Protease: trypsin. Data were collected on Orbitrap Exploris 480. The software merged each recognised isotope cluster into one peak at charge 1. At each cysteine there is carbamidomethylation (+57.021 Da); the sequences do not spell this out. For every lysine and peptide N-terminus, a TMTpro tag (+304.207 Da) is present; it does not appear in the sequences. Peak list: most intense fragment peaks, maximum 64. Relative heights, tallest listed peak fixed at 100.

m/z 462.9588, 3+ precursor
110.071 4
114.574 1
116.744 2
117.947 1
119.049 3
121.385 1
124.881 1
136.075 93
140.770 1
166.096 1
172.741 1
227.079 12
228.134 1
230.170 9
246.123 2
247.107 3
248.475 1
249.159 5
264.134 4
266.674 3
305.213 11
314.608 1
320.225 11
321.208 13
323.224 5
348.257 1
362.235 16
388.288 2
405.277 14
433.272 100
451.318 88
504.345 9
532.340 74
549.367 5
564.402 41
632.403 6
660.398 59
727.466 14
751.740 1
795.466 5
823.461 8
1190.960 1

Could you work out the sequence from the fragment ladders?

The precursor at m/z 462.9588, charge 3+, has a neutral mass of 1385.855 Da.

For the y series, read from the C-terminus and start from water plus a proton (19.018):
y1 451.318: +432.300 = K(+304.21)
y2 564.402: +113.084 = L/I
y3 727.466: +163.064 = Y
End of the y ladder to MH+: 659.40 = a gap (residues unknown)

b-ion series, N-terminus onward, starting at 1.007 (a proton):
b1 362.235: +361.228 = G with the terminal +304.21
b2 433.272: +71.037 = A
b3 532.340: +99.068 = V
b4 660.398: +128.058 = Q
b5 823.461: +163.063 = Y
MH+ less water exceeds the last b ion by 545.39, corresponding to tentatively K(+304.21) + L/I, order unknown

We match the spectrum to GAVQYLK, calculated mass 1385.853 Da. The ladders do not distinguish L from I.

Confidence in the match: 99%
Ions assigned: immonium Y = 136.075, int. VQ = 228.134, intact tag = 305.213, b1 = 362.235, a2 = 405.277, b2 = 433.272, y1 = 451.318, a3 = 504.345, b3 = 532.340, y2 = 564.402, a4 = 632.403, b4 = 660.398, y3 = 727.466, a5 = 795.466, b5 = 823.461